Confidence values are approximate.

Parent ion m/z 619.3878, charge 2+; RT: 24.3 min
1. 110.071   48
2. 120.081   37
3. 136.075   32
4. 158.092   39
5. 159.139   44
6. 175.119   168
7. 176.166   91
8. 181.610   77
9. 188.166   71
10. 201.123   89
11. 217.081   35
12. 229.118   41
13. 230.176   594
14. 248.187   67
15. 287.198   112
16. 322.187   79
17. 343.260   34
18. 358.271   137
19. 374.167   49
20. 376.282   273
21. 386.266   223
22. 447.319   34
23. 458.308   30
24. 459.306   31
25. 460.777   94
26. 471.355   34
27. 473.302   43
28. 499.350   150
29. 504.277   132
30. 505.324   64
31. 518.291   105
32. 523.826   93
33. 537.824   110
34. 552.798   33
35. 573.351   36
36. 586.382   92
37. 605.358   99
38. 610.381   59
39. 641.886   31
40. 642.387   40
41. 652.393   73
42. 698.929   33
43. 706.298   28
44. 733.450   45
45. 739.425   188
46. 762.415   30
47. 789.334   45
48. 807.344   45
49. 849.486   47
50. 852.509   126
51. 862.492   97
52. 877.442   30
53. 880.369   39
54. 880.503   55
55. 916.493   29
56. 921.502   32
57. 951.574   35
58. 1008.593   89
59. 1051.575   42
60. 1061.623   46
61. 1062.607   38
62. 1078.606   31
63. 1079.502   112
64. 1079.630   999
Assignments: y1 +K[+229.1629] at 376.28, y2 +E at 505.32, y3 +F at 652.39, y4 +S at 739.43, y5 +I at 852.51, y6 +V at 951.57, b1 +[+229.1629]-G at 287.20, b2 +V at 386.27, b3 +I at 499.35, b4 +S at 586.38, b5 +F at 733.45, b6 +E at 862.49, a2 at 358.27, a3 at 471.36, precursor-H2O²⁺ at 610.38, Imm-F at 120.08
Match: [+229.1629]-GVISFEK[+229.1629]
P(correct): 98%
PTMs: a TMT 6/10/11-plex tag on the N-terminus and a TMT 6/10/11-plex tag on K7
Calculated mass: 1236.7484 Da
Error: +10.2 ppm
Bond coverage: 6 of 6
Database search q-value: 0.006
Observed mass: 1236.761 Da
Stretches of unproven order: none

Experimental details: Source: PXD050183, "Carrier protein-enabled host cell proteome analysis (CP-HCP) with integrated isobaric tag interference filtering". The sample originates from Escherichia coli. Sample conditions: strain: DH5-alpha; material: cell lysate digest; medium: LB broth. Peptides were generated by digestion with trypsin. These are HCD spectra acquired on Orbitrap Fusion.